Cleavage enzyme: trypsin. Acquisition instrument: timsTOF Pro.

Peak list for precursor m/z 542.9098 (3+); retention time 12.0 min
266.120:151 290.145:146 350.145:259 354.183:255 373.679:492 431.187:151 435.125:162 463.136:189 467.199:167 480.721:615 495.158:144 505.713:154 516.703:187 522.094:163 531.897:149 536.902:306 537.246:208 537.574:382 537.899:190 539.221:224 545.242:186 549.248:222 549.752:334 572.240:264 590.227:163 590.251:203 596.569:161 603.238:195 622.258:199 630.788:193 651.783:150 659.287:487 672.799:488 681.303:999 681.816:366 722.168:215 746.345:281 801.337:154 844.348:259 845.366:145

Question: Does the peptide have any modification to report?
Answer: Nope.

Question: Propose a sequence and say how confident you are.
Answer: QHTYHVDANDRDR (almost certain)

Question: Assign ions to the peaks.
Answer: y2 (290.145), y6 (746.345), y6^2 (373.679), y7^2 (431.187), y8^2 (480.721), y9^2 (549.248), y10^2 (630.788), y11^2 (681.303), b2 (266.120), y7-NH3 (844.348), y10-NH3^2 (622.258), y11-NH3^2 (672.799), b3-NH3 (350.145), prec-H2O^3 (536.902)